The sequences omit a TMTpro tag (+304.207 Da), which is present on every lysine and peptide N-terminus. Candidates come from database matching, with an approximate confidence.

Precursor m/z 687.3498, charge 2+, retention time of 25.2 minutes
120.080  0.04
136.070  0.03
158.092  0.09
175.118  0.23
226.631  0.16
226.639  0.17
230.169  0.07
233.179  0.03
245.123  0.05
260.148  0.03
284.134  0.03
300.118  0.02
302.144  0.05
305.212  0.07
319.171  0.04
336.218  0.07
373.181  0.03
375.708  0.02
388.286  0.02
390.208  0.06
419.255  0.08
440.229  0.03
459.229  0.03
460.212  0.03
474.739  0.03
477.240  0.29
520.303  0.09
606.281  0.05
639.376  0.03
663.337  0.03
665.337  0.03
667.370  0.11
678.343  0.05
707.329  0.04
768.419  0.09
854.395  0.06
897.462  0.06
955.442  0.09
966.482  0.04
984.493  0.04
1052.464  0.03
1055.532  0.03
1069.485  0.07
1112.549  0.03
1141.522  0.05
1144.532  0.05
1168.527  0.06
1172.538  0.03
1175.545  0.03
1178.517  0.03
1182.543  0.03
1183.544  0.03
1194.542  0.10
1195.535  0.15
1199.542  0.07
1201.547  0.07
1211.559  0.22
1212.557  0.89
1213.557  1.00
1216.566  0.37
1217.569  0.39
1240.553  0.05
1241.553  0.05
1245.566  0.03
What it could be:
1. NTFTESAGSR: confident, 99%
Formula: C51[13C]7H93N15[15N]2O21
Mass error: -4.1 ppm
Bonds covered: 9 of 9
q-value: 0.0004
From protein: Collagen alpha-1(XII) chain (Col12a1, Q60847)
Location: 229-238
Peaks accounted for: 120.08 F immonium, 158.09 y1-17, 175.12 y1, 245.12 y2-17, 302.14 y3-17, 305.21 tag ion, 319.17 y3, 373.18 y4-17, 390.21 y4, 419.26 b1, 459.23 y5-18, 460.21 y5-17, 477.24 y5, 520.30 b2, 606.28 y6, 639.38 a3, 667.37 b3, 678.34 p-18^2, 707.33 y7, 768.42 b4, 854.40 y8, 897.46 b5, 955.44 y9, 966.48 b6-18, 984.49 b6, 1055.53 b7, 1112.55 b8

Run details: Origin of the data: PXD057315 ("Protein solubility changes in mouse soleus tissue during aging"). The origin of the sample is Mus musculus. Sample details: run type: fraction series; material: soleus muscle; fraction: 54. The proteins were cleaved with trypsin. Fragment spectra were generated by HCD and measured on Orbitrap Exploris 480.